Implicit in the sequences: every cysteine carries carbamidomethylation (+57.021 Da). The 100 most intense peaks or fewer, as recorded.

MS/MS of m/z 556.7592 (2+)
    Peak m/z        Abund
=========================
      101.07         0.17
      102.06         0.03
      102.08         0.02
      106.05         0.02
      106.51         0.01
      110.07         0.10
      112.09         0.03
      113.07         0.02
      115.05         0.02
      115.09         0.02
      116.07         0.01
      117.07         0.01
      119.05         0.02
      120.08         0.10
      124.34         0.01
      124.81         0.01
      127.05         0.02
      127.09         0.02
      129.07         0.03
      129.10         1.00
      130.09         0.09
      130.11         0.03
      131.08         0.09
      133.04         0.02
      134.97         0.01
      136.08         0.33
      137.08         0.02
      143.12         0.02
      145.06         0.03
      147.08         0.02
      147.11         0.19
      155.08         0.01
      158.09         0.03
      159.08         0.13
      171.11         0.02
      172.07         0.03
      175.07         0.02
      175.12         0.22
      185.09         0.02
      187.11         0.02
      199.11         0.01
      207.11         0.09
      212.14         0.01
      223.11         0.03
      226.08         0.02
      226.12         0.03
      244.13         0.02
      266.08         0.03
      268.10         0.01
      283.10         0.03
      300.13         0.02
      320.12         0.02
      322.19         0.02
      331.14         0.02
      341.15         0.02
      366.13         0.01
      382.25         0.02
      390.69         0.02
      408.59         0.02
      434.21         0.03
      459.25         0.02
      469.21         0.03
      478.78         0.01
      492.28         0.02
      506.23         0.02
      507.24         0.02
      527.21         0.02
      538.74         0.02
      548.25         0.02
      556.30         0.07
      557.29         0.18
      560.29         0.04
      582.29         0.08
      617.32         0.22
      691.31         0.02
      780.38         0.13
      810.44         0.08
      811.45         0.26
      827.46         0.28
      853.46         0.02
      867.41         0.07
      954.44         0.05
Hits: {"TGSSYGTHFR": "99%"}
Molecular formula: C48H69N15O16
Share of listed intensity explained: 33%
Observed mass: 1111.504 Da
Interpreted peaks:
ion	m/z
imm Y	136.08
y5	617.32
y1	175.12
y6	780.38
b2	159.08
imm H	110.07
imm F	120.08
a2	131.08
y7	867.41
y8	954.44
y4	560.29
y1-NH3	158.09
y7++	434.21
imm R-NH3	112.09
y8-NH3++	469.21
precursor-NH3++	548.25
y3	459.25
y6++	390.69
imm Y 13C	137.08
y2	322.19

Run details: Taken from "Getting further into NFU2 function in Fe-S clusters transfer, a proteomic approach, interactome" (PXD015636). The sample was taken from Arabidopsis thaliana. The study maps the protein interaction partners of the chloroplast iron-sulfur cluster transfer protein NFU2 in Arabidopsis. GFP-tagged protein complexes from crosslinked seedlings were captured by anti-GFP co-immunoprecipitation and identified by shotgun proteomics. Conditions of this sample: material: aerial tissues of seedlings; time: 2 weeks old; extract: anti-GFP co-immunoprecipitation after formaldehyde crosslinking. The peptides result from digestion with trypsin. Mass spectrometer: Q Exactive. The peak lists were processed by MaxQuant, which moves fragments of known charge to their 1+ m/z.